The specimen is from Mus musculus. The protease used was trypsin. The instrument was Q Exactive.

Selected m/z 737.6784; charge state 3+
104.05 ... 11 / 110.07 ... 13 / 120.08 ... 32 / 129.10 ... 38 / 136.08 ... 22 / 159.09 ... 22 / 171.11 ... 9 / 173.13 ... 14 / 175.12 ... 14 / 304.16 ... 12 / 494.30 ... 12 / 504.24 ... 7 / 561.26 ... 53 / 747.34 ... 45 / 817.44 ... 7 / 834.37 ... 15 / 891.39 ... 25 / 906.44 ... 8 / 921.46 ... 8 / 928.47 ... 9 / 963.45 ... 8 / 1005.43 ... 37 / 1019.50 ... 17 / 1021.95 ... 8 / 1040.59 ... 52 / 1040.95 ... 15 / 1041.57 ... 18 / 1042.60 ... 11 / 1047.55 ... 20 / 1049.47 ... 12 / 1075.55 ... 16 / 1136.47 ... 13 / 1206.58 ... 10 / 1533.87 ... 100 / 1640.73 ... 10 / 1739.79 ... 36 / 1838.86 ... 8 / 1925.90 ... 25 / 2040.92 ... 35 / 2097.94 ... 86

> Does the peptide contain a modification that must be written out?
No, nothing to report.

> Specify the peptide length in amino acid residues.
The peptide has 20 residues.

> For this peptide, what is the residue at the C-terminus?
Arginine, symbol R.

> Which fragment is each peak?
imm(M) at 104.05; imm(F) at 120.08; imm(W) at 159.09; b2 at 171.11; y1 at 175.12; y2 at 304.16; y4 at 504.24; y5 at 561.26; y6 at 747.34; y7 at 834.37; y8 at 891.39; b9 at 928.47; y17++ at 963.45; y9 at 1005.43; y19-NH3++ at 1040.95; y19++ at 1049.47; b10 at 1075.55; y10 at 1136.47; b11 at 1206.58; y14 at 1640.73; y15 at 1739.79; y16 at 1838.86; y17 at 1925.90; y18 at 2040.92; y19 at 2097.94

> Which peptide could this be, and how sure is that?
1. IGDSVVRNSFMNGSWGAEER 0.99

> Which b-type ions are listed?
b2, b9, b10 and b11.

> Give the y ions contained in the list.
y1, y2, y4, y5, y6, y7, y8, y9, y10, y14, y15, y16, y17, y18 and y19.